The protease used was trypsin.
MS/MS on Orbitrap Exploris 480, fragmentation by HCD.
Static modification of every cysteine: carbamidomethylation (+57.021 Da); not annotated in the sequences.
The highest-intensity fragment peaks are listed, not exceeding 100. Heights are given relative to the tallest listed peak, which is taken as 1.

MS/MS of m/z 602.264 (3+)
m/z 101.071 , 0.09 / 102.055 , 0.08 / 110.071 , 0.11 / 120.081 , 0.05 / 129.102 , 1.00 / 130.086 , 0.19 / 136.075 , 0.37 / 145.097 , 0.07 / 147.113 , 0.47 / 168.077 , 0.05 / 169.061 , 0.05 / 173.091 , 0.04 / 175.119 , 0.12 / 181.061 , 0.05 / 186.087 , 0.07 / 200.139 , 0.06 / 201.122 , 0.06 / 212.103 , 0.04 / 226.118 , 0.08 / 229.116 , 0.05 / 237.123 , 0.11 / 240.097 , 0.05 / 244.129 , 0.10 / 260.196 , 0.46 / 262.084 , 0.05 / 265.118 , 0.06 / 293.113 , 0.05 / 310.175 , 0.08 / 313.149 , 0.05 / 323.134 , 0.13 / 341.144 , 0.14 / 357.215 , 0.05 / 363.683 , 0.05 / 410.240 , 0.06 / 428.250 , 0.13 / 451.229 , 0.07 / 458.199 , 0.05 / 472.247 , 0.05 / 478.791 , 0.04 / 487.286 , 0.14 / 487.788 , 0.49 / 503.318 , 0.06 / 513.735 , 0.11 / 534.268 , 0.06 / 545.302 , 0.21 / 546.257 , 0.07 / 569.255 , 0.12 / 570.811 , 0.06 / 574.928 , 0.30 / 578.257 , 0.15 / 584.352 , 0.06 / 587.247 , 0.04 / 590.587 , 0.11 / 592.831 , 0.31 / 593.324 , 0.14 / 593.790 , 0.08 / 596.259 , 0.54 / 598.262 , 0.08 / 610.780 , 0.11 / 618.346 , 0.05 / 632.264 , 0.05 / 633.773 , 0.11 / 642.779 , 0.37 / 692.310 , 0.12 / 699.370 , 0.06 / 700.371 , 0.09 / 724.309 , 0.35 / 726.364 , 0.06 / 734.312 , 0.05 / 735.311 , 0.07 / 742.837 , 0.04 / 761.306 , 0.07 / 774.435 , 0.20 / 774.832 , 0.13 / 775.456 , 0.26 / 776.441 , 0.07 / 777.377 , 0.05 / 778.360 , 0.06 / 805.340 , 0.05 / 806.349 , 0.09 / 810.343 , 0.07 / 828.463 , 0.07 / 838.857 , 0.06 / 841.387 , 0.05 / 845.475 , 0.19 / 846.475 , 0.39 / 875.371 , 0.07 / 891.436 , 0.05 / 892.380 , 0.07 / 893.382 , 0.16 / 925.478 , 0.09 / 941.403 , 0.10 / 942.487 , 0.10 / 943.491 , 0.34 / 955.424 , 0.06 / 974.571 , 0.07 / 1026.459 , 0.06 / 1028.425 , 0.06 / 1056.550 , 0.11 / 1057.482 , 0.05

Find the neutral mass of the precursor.
Subtract 1.00728 from the m/z and multiply the result by 3: 1803.770 Da.

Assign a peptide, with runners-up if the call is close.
{"QGATYEEANDKM[Oxidation]FER": 0.99}

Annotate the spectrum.
a1 101.071
E immonium 102.055
F immonium 120.081
Y immonium 136.075
b2-H2O 168.077
b2-NH3 169.061
y1 175.119
b2 186.087
y3++ 226.118
b3-NH3 240.097
b4-NH3 341.144
y5++ 363.683
y3 451.229
y8++ 513.735
y4-CH4SO 534.268
y9-CH4SO++ 546.257
y9-H2O++ 569.255
y9++ 578.257
precursor-H2O+++ 596.259
y4 598.262
y10-CH4SO++ 610.780
b6-H2O 632.264
y10-H2O++ 633.773
y10++ 642.779
y11-CH4SO++ 692.310
y11++ 724.309
y5 726.364
y12-CH4SO++ 742.837
b7-H2O 761.306
y12++ 774.832
y13++ 810.343
y14++ 838.857
y6 841.387
y7 955.424
y8 1026.459

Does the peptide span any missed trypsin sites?
Cleavage did not occur after K11; the total is 1.

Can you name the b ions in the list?
b2.